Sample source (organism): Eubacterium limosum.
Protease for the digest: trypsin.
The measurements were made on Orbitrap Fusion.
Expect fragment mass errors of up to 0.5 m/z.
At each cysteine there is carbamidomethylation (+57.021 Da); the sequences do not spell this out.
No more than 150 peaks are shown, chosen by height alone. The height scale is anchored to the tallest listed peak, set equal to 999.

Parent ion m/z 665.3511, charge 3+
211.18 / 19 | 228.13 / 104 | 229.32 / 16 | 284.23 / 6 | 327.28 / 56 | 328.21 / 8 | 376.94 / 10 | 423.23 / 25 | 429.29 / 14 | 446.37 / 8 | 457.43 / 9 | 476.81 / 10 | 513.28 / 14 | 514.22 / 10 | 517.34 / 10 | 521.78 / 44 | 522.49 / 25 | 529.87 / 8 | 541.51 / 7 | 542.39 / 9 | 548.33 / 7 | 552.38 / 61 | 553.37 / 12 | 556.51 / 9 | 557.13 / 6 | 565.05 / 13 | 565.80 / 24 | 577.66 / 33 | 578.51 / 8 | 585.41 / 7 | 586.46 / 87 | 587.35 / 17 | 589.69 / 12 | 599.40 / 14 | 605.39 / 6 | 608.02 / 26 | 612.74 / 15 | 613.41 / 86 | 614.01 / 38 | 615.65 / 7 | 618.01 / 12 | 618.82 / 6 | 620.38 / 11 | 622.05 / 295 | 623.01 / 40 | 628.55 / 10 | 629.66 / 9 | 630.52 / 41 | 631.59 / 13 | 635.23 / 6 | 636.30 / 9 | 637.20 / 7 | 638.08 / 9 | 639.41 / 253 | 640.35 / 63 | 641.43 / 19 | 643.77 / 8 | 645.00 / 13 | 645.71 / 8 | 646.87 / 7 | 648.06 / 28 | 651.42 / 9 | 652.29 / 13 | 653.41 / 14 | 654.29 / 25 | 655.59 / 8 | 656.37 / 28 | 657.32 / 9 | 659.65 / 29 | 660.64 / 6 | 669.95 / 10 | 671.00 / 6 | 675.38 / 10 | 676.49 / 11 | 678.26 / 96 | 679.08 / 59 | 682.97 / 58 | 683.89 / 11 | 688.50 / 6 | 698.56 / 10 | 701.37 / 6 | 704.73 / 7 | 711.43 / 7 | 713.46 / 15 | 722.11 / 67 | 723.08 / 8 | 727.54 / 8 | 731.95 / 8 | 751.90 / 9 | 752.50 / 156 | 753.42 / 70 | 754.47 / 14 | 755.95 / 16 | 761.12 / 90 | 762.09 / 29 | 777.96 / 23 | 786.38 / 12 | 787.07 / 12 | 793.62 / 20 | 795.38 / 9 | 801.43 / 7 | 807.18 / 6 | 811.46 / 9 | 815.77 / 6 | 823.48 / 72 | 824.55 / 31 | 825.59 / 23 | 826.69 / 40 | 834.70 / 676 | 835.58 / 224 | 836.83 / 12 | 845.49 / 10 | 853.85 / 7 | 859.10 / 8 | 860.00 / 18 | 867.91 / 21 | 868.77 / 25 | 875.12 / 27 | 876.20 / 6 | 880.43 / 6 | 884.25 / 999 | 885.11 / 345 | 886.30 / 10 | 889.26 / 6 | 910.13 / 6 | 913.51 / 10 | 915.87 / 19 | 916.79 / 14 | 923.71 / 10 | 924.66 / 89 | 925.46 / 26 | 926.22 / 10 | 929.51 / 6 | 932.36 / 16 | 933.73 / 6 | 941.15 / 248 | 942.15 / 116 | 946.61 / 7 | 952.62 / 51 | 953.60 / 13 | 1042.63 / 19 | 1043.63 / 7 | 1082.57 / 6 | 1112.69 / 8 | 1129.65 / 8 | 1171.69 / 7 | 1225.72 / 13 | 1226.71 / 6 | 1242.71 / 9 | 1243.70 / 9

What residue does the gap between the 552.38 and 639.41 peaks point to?
The observed gap, 87.03, agrees with the residue mass of serine (S), 87.03.

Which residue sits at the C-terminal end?
Lysine, written K.

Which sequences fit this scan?
INVFRPWEEALSEYLK
Estimated probability: 0.99

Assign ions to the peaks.
mz,ion
228.13,b(2)
327.28,b(3)
423.23,y(3)
521.78,b(8)^2
552.38,y(4)
553.37,y(4)+i
586.46,b(9)^2
613.41,b(5)-NH3 or b(10)-NH3^2
622.05,b(10)^2
630.52,b(5)
631.59,b(5)+i
639.41,y(5)
640.35,y(5)+i
678.26,b(11)^2
682.97,y(11)^2
722.11,b(12)^2
752.50,y(6)
753.42,y(6)+i
761.12,y(12)^2
823.48,y(7)
824.55,y(7)+i
834.70,y(13)^2
867.91,b(14)^2
875.12,y(14)-H2O^2
884.25,y(14)^2
924.66,b(15)^2
941.15,y(15)^2
952.62,y(8)
953.60,y(8)+i

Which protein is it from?
dTDP-4-dehydrorhamnose reductase (B2M23_07215, A0AAC9QTI0), residues 267 to 282; it is shared, with other genes numbering 2.

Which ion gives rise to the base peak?
Ion: y(14)^2. m/z: 884.25. Corresponds to the last 14 residues (VFRPWEEALSEYLK), charge 2+.

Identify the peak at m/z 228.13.
Assignment for m/z 228.13: b(2), i.e. the first 2 residues (IN), charge 1+.